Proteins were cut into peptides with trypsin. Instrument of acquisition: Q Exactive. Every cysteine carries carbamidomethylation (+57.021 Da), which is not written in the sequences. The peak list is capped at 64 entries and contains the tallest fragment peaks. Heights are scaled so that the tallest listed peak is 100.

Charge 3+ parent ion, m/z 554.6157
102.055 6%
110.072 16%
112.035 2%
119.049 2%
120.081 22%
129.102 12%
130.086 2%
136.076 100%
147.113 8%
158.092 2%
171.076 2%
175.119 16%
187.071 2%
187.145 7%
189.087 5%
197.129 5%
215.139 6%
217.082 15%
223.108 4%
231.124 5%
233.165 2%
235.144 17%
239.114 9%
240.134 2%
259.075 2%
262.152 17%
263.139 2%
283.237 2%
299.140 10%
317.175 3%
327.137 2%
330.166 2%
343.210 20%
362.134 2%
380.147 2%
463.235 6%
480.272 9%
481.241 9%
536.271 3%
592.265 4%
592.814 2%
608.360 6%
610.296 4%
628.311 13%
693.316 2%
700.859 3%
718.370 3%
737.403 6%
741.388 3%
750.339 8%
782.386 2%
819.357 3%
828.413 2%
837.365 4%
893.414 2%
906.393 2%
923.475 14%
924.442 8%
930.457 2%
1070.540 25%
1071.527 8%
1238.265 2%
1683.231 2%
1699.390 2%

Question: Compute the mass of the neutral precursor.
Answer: It is 1660.825 Da, since (m/z − 1.00728) × 3 gives that value.

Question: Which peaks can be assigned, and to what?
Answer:
ion	m/z
E immonium	102.055
H immonium	110.072
F immonium	120.081
Y immonium	136.076
y1-NH3	158.092
y1	175.119
int(GE)	187.071
int(SE-CO)	189.087
int(SE)	217.082
a2	235.144
b2	263.139
int(SEI)	330.166
y3	343.210
int(YSE-H2O)	362.134
int(YSE)	380.147
y4-NH3	463.235
y4	480.272
y5	608.360
y6	737.403
y8	923.475
y9	1070.540

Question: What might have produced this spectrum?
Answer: VYSEIFGEEKHPAR
Confidence: very strong
Runners-up: none close
Likely also present: HTIEFLSSGTSQDSR, charge 3, m/z 555.60; its peaks: b2 239.114, y2 262.152, b4 481.241, y5 592.265, b5 628.311, y6 693.316, y7 750.339